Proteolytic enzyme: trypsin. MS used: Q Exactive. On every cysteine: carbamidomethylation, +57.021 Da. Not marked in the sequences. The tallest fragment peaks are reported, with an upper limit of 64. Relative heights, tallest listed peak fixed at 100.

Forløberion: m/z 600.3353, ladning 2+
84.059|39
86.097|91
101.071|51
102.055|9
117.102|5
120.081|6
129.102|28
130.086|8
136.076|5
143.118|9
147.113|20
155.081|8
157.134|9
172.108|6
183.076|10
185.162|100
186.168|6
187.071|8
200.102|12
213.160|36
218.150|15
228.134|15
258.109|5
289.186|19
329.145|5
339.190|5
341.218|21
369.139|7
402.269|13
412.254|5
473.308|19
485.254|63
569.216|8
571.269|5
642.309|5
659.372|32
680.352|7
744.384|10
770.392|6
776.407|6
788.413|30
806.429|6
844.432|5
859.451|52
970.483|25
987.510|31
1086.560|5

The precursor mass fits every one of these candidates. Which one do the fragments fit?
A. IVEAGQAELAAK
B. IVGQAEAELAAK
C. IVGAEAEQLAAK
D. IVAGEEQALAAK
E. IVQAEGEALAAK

Chosen: E (IVQAEGEALAAK). Per candidate, the matched b and y ions number 7 for A, 7 for B, 10 for C, 10 for D and 12 for E.

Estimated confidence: almost certain, 99%
Fragment annotation: {"y1+": 147.113, "y2+": 218.150, "y3+": 289.186, "y4+": 402.269, "y5+": 473.308, "y7+": 659.372, "y8+": 788.413, "y9+": 859.451, "y10+": 987.510, "b2+": 213.160, "b3+": 341.218, "b4+": 412.254, "y1-H2O+": 129.102, "y1-NH3+": 130.086, "y10-NH3+": 970.483, "y10-H2O++": 485.254, "a2+": 185.162, "internal QA-CO": 172.108, "internal EG": 187.071, "internal QA": 200.102, "internal VQ": 228.134, "internal AEG": 258.109, "internal QAE": 329.145, "immonium L/I": 86.097, "immonium Q": 101.071, "immonium E": 102.055, "a2+ isotope": 186.168}